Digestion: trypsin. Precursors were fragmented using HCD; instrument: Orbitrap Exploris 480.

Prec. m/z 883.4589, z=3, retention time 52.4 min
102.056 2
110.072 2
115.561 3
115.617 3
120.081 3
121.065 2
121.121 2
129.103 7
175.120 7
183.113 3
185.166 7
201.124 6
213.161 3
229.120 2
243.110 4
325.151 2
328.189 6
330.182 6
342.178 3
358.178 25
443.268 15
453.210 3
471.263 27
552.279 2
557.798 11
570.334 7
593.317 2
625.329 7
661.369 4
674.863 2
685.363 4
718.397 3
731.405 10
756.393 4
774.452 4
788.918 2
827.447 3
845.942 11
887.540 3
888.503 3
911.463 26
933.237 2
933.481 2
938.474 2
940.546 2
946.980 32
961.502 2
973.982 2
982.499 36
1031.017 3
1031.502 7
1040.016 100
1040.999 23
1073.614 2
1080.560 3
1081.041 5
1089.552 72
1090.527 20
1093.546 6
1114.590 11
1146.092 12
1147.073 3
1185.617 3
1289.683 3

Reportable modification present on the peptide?
Yes. Mods: cyclisation to pyroglutamate on the N-terminus.

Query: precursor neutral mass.
Take the m/z, subtract 1.00728, multiply what remains by 3, and you get 2647.355 Da.

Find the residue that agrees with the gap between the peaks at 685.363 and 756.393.
The distance between the peaks is 71.030, which fits the residue mass of alanine (A), 71.037.

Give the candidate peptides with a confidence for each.
(-17.03)-QFVIVDAAMNDLVRPSLYASYHR
Reliability: 0.99
Other candidates: n/a

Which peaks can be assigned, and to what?
110.072: imm(H) | 120.081: imm(F) | 175.120: y1+ | 183.113: internal SL-H2O | 185.166: internal VI-CO | 201.124: internal SL | 213.161: internal VI | 229.120: internal DL | 328.189: internal IVD | 330.182: a3+ | 358.178: b3+ | 443.268: a4+ | 471.263: b4+ | 570.334: b5+ | 625.329: y10++ | 674.863: y11++ | 685.363: b6+ | 731.405: y12++ | 756.393: b7+ | 788.918: y13++ | 845.942: y14++ | 911.463: y15++ | 938.474: y16-NH3++ | 946.980: y16++ | 973.982: y17-NH3++ | 982.499: y17++ | 1031.017: y18-H2O++ | 1031.502: y18-NH3++ | 1040.016: y18++ | 1081.041: y19-NH3++ | 1089.552: y19++ | 1093.546: y9+ | 1146.092: y20++
Likely co-fragmented peptide: AKAEKGELLFGTIDTWLIWNLTK/3 at m/z 883.16, with 661.369: y5+ | 774.452: y6+ | 887.540: y7+ | 940.546: b9+ | 1073.614: y8+